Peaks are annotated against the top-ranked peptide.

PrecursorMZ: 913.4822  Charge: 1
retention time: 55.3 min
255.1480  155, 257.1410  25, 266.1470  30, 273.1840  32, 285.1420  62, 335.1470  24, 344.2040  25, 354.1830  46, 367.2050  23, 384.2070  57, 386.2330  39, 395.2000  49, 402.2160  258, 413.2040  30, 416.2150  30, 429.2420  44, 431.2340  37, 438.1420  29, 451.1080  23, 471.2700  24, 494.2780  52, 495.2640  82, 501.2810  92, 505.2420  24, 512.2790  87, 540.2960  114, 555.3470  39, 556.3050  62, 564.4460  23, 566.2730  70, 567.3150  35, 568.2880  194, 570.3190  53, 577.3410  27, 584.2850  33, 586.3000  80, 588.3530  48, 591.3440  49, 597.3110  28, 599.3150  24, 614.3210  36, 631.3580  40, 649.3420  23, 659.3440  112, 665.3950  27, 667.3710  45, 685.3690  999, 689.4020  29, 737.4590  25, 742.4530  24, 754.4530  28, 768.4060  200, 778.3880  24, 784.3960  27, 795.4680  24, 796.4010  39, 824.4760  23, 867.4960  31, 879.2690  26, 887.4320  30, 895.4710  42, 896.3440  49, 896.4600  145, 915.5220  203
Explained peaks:
* 255.1480 = y2
* 384.2070 = y3-H2O
* 395.2000 = b4-H2O
* 402.2160 = y3
* 413.2040 = b4
* 431.2340 = internal-PSVF
* 501.2810 = y4
* 512.2790 = b5
* 568.2880 = internal-PSVFH
* 659.3440 = b6
* 685.3690 = y6
* 768.4060 = a7
* 778.3880 = b7-H2O
* 796.4010 = b7
* 895.4710 = prec-H2O
* 896.4600 = prec-NH3
Proposed sequence: LDPSVFHV [99%]
Modified residues: none
Theoretical neutral mass: 912.4705 Da
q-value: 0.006
Source protein: Nucleolar complex protein 4 homolog (NOC4L, Q9BVI4)
Protein positions: 334-341

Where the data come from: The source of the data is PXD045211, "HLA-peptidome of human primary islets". Organism(s): Homo sapiens. Sample details: material: pancreatic islets; clinical group: non-diabetic donor; treatment: none (untreated); extract: HLA class I-bound peptides (W6/32 immunoprecipitation). Measurement was carried out with no protease digestion. Measurements were performed with timsTOF SCP as the instrument.